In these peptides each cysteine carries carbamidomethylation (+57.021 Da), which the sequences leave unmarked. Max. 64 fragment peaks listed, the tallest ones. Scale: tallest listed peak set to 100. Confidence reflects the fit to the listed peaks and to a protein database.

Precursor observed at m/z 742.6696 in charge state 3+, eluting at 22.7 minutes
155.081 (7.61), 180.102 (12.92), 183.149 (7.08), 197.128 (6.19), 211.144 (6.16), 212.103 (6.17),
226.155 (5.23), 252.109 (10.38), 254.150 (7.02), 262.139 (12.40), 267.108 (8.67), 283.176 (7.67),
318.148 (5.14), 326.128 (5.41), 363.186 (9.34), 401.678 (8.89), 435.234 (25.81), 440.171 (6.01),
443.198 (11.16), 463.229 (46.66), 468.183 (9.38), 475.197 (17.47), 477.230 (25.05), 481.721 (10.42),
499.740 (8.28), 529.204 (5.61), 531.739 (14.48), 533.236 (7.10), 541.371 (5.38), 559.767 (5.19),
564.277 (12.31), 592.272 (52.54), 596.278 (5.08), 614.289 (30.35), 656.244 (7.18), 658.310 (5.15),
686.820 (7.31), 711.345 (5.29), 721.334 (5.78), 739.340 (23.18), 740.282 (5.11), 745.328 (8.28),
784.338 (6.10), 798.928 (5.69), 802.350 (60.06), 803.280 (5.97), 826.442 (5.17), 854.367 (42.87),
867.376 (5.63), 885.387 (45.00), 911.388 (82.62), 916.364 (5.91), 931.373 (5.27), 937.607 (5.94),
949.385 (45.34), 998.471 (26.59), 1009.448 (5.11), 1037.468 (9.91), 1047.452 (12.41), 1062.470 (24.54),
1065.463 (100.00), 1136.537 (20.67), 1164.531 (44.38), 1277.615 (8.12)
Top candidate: (-17.03)-QTIHEFDGPGVIM(+15.99)GMHNTDK 99%
Modifications: cyclisation to pyroglutamate on the N-terminus and oxidation on M13
Calculated mass: 2224.9881 Da
Precursor mass error: -0.5 ppm
Source protein: Isocitrate dehydrogenase [NADP] (Cthe_0285, A3DC45)
Organism: Acetivibrio thermocellus
Precursor neutral mass: 2224.987 Da
Residues whose order the peaks leave open: Q1-H4, P9-G10, D19-K20
Assignments:
155.081 (7.61) <internal GP>, 180.102 (12.92) <n/a>, 183.149 (7.08) <n/a>, 197.128 (6.19) <n/a>, 211.144 (6.16) <n/a>, 212.103 (6.17) <internal GPG>,
226.155 (5.23) <n/a>, 252.109 (10.38) <internal HN>, 254.150 (7.02) <internal PGV>, 262.139 (12.40) <y2>, 267.108 (8.67) <internal HE>, 283.176 (7.67) <n/a>,
318.148 (5.14) <internal IM(+15.99)G>, 326.128 (5.41) <internal GMH>, 363.186 (9.34) <y3>, 401.678 (8.89) <y7^2>, 435.234 (25.81) <a4>, 440.171 (6.01) <internal GMHN>,
443.198 (11.16) <y8-CH4SO^2>, 463.229 (46.66) <b4>, 468.183 (9.38) <internal HNTD>, 475.197 (17.47) <y8^2>, 477.230 (25.05) <y4>, 481.721 (10.42) <n/a>,
499.740 (8.28) <y9-CH4SO^2>, 529.204 (5.61) <internal HEFD>, 531.739 (14.48) <y9^2>, 533.236 (7.10) <b10^2>, 541.371 (5.38) <n/a>, 559.767 (5.19) <n/a>,
564.277 (12.31) <a5>, 592.272 (52.54) <b5>, 596.278 (5.08) <y5-H2O>, 614.289 (30.35) <y5>, 656.244 (7.18) <n/a>, 658.310 (5.15) <y12^2>,
686.820 (7.31) <y13^2>, 711.345 (5.29) <a6>, 721.334 (5.78) <b6-H2O>, 739.340 (23.18) <b6>, 740.282 (5.11) <n/a>, 745.328 (8.28) <y6>,
784.338 (6.10) <y7-H2O>, 798.928 (5.69) <n/a>, 802.350 (60.06) <y7>, 803.280 (5.97) <n/a>, 826.442 (5.17) <n/a>, 854.367 (42.87) <b7>,
867.376 (5.63) <n/a>, 885.387 (45.00) <y8-CH4SO>, 911.388 (82.62) <b8>, 916.364 (5.91) <n/a>, 931.373 (5.27) <y8-H2O>, 937.607 (5.94) <n/a>,
949.385 (45.34) <y8>, 998.471 (26.59) <y9-CH4SO>, 1009.448 (5.11) <n/a>, 1037.468 (9.91) <a10>, 1047.452 (12.41) <b10-H2O>, 1062.470 (24.54) <y9>,
1065.463 (100.00) <b10>, 1136.537 (20.67) <a11>, 1164.531 (44.38) <b11>, 1277.615 (8.12) <b12>

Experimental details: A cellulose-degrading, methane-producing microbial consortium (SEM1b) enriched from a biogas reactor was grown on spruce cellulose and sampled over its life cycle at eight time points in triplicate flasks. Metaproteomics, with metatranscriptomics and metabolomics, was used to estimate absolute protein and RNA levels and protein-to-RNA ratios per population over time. Cleaved with trypsin. Measured on Q Exactive (HCD).